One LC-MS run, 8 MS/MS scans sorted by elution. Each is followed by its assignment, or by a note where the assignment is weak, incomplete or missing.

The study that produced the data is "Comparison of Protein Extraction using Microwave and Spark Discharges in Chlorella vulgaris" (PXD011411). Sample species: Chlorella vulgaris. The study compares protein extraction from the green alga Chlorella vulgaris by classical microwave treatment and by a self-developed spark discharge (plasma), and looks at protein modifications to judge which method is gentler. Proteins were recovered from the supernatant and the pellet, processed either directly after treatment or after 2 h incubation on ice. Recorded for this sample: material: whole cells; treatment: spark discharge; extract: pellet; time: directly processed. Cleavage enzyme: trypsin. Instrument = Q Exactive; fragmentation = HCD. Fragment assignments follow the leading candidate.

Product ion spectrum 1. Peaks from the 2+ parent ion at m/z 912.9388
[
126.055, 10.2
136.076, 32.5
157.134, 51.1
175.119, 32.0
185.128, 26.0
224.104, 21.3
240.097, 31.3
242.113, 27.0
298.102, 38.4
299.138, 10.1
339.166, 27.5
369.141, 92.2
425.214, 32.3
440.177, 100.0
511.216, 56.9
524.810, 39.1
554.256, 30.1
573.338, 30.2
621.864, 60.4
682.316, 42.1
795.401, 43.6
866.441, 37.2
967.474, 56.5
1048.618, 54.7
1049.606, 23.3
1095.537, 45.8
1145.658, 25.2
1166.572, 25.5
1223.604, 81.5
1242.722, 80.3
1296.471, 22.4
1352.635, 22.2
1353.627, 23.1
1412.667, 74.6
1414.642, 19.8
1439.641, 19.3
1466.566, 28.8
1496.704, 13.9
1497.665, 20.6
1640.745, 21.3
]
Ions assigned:
y1 +R	175.119
y3 +SY	425.214
y4 +E	554.256
y5 +Q	682.316
y6 +L	795.401
y7 +A	866.441
y8 +T	967.474
y9 +Q	1095.537
y10 +A	1166.572
y11 +G	1223.604
y12 +E	1352.635
y14 +GS	1496.704
y16 +GS	1640.745
b2 +AI	185.128
a2	157.134
immonium Y	136.076
y12 isotope	1353.627
Likeliest peptide: AIGSGSEGAQTALQESYR, probability 99%
Molecular formula: C75H121N23O30; Precursor mass error: -1.1 ppm; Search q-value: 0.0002; Species: Chlorella vulgaris; Neutral mass: 1823.863 Da; Residues whose order the peaks leave open: A1-I2, G3-S4, G5-S6, S16-Y17

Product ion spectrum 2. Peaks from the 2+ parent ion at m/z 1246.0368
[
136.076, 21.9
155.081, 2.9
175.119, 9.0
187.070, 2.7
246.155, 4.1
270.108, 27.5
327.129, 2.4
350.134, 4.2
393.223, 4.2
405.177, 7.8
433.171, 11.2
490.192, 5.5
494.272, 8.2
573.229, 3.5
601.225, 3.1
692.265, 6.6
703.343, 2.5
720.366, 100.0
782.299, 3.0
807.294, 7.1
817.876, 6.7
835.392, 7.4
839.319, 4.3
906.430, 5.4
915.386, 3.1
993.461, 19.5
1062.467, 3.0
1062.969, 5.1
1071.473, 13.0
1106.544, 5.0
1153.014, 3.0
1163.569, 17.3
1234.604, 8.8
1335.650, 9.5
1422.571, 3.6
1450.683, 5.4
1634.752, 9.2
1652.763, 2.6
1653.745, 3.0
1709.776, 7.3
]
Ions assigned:
y1 +R	175.119
y15	1652.763
y16 +G	1709.776
y20 2+	1071.473
y21 2+ +Y	1153.014
b2 +GE	187.070
b3 +Y	350.134
b7	782.299
b8 +G	839.319
y15-H2O	1634.752
y15-H2O 2+	817.876
y20-H2O 2+	1062.467
y20-NH3 2+	1062.969
b6-H2O	601.225
PGD internal	270.108
YPGD internal	433.171
PGDYG internal	490.192
immonium Y	136.076
Likeliest peptide: GEYPGDYGWDTAGLSADPETFSR, probability 60%
Neutral mass: 2490.059 Da

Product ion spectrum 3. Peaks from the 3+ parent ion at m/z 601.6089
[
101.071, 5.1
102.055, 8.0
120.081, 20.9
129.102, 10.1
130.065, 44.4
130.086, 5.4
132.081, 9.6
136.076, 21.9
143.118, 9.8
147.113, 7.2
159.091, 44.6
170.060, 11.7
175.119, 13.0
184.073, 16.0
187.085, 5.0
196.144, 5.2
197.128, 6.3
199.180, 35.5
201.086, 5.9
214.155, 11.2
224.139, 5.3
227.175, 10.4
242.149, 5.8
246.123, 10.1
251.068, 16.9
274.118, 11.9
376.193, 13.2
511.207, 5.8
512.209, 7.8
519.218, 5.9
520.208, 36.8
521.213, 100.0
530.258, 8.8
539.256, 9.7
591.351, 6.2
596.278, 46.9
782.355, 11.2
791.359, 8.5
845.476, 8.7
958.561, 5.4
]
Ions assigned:
y1 +R	175.119
y3 +SN	376.193
y4 +Y	539.256
y5 +G	596.278
y6 +W	782.355
b2 +LI	227.175
a2	199.180
immonium E	102.055
immonium Y	136.076
immonium W	159.091
Likeliest peptide: LISWYDNEWGYSNR, probability 90%
Molecular formula: C83H111N21O25; Precursor mass error: -0.6 ppm; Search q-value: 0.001; Species: Chlorella vulgaris; Neutral mass: 1801.805 Da; Residues whose order the peaks leave open: S3-E8, S12-N13

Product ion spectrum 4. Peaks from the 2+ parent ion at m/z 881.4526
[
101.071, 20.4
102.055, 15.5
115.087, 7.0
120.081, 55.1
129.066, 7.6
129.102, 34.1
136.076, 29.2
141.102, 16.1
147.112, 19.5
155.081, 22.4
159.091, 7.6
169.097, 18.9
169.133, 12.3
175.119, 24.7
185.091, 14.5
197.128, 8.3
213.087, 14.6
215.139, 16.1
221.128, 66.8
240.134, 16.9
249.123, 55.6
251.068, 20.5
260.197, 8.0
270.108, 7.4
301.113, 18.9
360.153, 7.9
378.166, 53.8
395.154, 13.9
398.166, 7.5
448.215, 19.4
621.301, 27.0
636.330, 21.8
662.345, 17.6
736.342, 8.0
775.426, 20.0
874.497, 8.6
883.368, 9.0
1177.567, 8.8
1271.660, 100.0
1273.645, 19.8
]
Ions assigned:
y1 +R	175.119
y4 +GSE	448.215
y6 +TI	662.345
y7 +I	775.426
y8 +V	874.497
y12	1271.660
y12 2+	636.330
b2 +TF	249.123
b3 +E	378.166
b3-H2O	360.153
a2	221.128
PD-CO internal	185.091
IT-H2O internal	197.128
PD internal	213.087
IT internal	215.139
PDG internal	270.108
DGQ internal	301.113
PDGQ internal	398.166
immonium Q	101.071
immonium E	102.055
immonium F	120.081
Likeliest peptide: TFELPDGQVITIGSER, probability 99%
Molecular formula: C77H124N20O27; Precursor mass error: -2.2 ppm; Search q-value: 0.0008; Neutral mass: 1760.891 Da; Residues whose order the peaks leave open: T1-F2, P5-Q8, T11-I12, G13-E15

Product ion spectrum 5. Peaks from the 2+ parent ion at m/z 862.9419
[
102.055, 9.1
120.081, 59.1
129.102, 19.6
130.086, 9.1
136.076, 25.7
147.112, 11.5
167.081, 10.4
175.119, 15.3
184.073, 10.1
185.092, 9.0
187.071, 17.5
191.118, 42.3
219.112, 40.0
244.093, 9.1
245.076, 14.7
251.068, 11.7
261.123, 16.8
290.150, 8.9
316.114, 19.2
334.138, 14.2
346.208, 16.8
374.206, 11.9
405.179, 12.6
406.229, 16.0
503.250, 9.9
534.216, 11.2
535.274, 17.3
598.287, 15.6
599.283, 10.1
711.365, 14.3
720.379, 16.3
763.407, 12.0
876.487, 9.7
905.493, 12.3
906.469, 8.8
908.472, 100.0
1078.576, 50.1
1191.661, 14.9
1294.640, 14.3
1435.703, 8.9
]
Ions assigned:
y1 +K	147.112
y4 +TSA	406.229
y5 +E	535.274
y8 +PYI	908.472
y10 +GI	1078.576
y11 +I	1191.661
b2 +AF	219.112
b3 +A	290.150
b4 +D	405.179
b5 +E	534.216
y1-H2O	129.102
y1-NH3	130.086
a2	191.118
AD internal	187.071
DE internal	245.076
PY internal	261.123
ADE internal	316.114
FAD internal	334.138
IPY internal	374.206
PYIE internal	503.250
immonium E	102.055
immonium F	120.081
immonium Y	136.076
Likeliest peptide: AFADEIGIPYIETSAK, probability 99%
Molecular formula: C79H121N17O26; Precursor mass error: +1.4 ppm; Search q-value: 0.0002; Species: Chlorella vulgaris; Neutral mass: 1723.869 Da; Residues whose order the peaks leave open: A1-F2, G7-I8, P9-I11, T13-A15

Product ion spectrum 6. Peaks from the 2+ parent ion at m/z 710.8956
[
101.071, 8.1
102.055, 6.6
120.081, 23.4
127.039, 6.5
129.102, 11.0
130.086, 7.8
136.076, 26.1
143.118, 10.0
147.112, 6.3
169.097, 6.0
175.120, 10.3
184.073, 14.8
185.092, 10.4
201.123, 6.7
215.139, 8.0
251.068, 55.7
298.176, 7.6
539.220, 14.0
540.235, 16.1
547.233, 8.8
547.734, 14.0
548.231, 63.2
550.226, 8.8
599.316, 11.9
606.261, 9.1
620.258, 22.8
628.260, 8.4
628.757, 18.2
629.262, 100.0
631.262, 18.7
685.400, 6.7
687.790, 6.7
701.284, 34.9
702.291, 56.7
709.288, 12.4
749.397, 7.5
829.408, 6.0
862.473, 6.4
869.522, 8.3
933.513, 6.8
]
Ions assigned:
y1 +R	175.120
y7	749.397
y8 +I	862.473
y9 +A	933.513
y7-CH4SO	685.400
y9-CH4SO	869.522
b2-H2O	185.092
b3-H2O	298.176
Likeliest peptide: TTLTAAITM(ox)ALAAR, probability 90%
Molecular formula: C60H109N17O20S; Precursor mass error: +0.8 ppm; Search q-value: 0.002; Species: Chlorella vulgaris; Neutral mass: 1419.777 Da; Residues whose order the peaks leave open: T1-A5, T8-A13

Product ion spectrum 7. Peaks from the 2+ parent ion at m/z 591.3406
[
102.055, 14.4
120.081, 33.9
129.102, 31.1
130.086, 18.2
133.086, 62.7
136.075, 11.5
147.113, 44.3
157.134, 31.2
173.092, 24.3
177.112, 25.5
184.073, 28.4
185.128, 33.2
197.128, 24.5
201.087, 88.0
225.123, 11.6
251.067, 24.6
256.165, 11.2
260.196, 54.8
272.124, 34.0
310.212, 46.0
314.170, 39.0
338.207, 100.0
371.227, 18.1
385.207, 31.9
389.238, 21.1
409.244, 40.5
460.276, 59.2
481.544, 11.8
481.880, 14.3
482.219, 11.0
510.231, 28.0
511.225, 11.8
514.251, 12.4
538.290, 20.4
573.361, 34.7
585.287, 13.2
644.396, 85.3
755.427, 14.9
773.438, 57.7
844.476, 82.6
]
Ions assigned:
y1 +K	147.113
y2 +L	260.196
y3 +E	389.238
y4 +A	460.276
y5 +I	573.361
y6 +A	644.396
y7 +E	773.438
y8 +A	844.476
b2 +(pyro)-QL	225.123
b3 +I	338.207
b4 +A	409.244
b5 +E	538.290
y1-H2O	129.102
y1-NH3	130.086
y3-H2O	371.227
y7-H2O	755.427
a2	197.128
a3	310.212
IA-CO internal	157.134
AE-CO internal	173.092
IA internal	185.128
AE internal	201.087
AIA internal	256.165
AEA internal	272.124
IAE internal	314.170
IAEA internal	385.207
immonium E	102.055
Likeliest peptide: (pyro)-QLIAEAIAELK, probability 99%
Molecular formula: C54H92N12O17; Precursor mass error: -3.1 ppm; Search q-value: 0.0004; Species: Chlorella vulgaris; Neutral mass: 1180.667 Da; Residues whose order the peaks leave open: Q1-L2

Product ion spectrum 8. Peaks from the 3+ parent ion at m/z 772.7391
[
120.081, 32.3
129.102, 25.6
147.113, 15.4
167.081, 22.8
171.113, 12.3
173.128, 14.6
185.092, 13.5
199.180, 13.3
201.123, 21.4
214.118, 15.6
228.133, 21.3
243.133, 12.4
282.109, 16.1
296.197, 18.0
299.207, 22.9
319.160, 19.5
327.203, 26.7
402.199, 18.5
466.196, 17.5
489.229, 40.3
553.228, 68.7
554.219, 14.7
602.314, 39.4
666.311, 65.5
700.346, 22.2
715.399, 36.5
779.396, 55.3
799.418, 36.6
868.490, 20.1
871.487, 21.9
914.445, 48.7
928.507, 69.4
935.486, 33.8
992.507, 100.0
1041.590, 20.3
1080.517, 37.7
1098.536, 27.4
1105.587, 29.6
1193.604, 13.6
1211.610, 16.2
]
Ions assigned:
y1 +K	147.113
y3 +GD	319.160
y4 +M(ox)	466.196
y5 +S	553.228
y6 +L	666.311
y7 +I	779.396
y9 +GV	935.486
y10 +G	992.507
y11 +I	1105.587
b2 +LS	201.123
b6	700.346
b7 +V	799.418
b8 +D	914.445
b10 +PS	1098.536
b11 +I	1211.610
y1-H2O	129.102
y4-CH4SO	402.199
y5-CH4SO	489.229
y6-CH4SO	602.314
y7-CH4SO	715.399
y9-CH4SO	871.487
y10-CH4SO	928.507
y11-CH4SO	1041.590
b3-H2O	296.197
b10-H2O	1080.517
b11-H2O	1193.604
a2	173.128
PS-H2O internal	167.081
IG internal	171.113
PS internal	185.092
GGV internal	214.118
QV internal	228.133
LE internal	243.133
IGGV internal	327.203
Likeliest peptide: LSLEEQVDPSIIGGVILSM(ox)GDK, probability 99%
Molecular formula: C100H170N24O36S; Precursor mass error: +1.1 ppm; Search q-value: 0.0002; Species: Chlorella vulgaris; Neutral mass: 2315.195 Da; Residues whose order the peaks leave open: L1-S2, L3-Q6, P9-S10, G14-V15, G20-D21